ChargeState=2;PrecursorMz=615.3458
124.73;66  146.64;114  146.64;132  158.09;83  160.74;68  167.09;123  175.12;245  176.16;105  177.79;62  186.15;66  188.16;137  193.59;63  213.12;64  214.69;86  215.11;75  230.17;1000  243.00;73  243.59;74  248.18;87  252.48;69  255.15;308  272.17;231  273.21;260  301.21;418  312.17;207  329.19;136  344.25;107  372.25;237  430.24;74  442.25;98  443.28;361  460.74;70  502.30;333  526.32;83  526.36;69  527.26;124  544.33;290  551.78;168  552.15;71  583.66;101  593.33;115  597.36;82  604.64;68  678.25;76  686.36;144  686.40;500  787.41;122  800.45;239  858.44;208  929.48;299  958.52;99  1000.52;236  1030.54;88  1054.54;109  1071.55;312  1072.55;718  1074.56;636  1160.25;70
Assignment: [TMT6plex]-AAATAANTGPR
Confidence in the match: 0.99
PTMs: a TMT 6/10/11-plex tag on the N-terminus | Theoretical neutral mass: 1228.6727 Da | Precursor mass error: +3.5 ppm | Bonds covered: 9 of 10 | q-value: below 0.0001 | Organism: Mus musculus
What each peak is: y1 = 175.12 | y2 = 272.17 | y3 = 329.19 | y4 = 430.24 | y7 = 686.36 | y8 = 787.41 | y9 = 858.44 | y10 = 929.48 | b1 = 301.21 | b2 = 372.25 | b3 = 443.28 | b4 = 544.33 | b6 = 686.40 | b7 = 800.45 | b9 = 958.52 | y1-NH3 = 158.09 | y2-NH3 = 255.15 | y3-NH3 = 312.17 | y5-NH3 = 527.26 | b4-H2O = 526.32 | b5-H2O = 597.36 | a1 = 273.21 | a2 = 344.25 | cleaved tag = 230.17

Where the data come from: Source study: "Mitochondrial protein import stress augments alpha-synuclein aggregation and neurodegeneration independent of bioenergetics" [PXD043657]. organism=Mus musculus. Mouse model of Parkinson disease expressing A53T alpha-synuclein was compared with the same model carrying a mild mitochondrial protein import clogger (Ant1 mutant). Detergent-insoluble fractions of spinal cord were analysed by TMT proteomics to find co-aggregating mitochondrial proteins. Sample conditions: material: spinal cord, Triton X-100 insoluble fraction; extract: 0.5% Triton X-100 insoluble fraction. Enzyme used for proteolysis: trypsin. Recorded on Orbitrap Fusion Lumos.